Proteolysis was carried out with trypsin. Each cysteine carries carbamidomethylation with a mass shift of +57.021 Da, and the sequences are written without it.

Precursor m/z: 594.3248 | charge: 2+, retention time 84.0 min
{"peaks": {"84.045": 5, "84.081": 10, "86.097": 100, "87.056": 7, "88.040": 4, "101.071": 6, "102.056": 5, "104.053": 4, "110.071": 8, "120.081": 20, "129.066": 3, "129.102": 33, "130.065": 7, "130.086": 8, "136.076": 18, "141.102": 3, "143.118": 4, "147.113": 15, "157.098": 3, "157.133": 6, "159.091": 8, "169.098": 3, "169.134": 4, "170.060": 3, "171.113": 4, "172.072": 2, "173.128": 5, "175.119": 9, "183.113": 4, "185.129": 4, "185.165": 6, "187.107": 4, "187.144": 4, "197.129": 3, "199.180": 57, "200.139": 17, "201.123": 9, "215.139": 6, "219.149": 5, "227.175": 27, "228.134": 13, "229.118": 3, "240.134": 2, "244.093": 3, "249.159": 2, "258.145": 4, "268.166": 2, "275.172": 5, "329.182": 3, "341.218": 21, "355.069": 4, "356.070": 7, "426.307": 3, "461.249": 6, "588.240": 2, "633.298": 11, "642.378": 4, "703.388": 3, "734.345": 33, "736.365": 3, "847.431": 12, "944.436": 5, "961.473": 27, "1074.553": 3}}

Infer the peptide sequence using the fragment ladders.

Precursor m/z = 594.3248, charge = 2+, neutral mass = 1186.635 Da.

y ions read from the C-terminal end; the starting point is water plus a proton (19.018):
y1 147.113: +128.095 = K
y2 275.172: +128.059 = Q
y3 461.249: +186.077 = W
y5 633.298: +172.049 = tentatively D + G, order unknown
y6 734.345: +101.047 = T
y7 847.431: +113.086 = L/I
y8 961.473: +114.042 = N
y9 1074.553: +113.080 = L/I
Subtract the last y ion from the whole peptide (MH+): 113.09 = L/I

Take a proton (1.007) as the start and read the b series from the N-terminus:
b2 227.175: +226.168 = perhaps L/I + L/I
b3 341.218: +114.043 = N

Partial sequence: LLNLT(172.049 Da)WQK. Mass does not tell L from I, so L stands for either.

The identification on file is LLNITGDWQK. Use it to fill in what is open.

172.049 = GD (calculated 172.048)
Its calculated mass is 1186.635 Da, and the precursor gives 1186.635.

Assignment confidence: 99%
Explained peaks: 84.05 imm Q-NH3, 84.08 imm K-NH3, 86.10 imm L/I, 87.06 imm N, 88.04 imm D, 101.07 imm Q, 129.10 y1-H2O, 130.09 y1-NH3, 147.11 y1, 159.09 imm W, 187.14 internal IT-CO, 197.13 internal IT-H2O, 199.18 a2, 200.14 internal LN-CO, 215.14 internal IT, 227.18 b2, 228.13 internal LN, 258.15 y2-NH3, 275.17 y2, 329.18 internal NIT, 341.22 b3, 461.25 y3, 633.30 y5, 734.35 y6, 847.43 y7, 961.47 y8, 1074.55 y9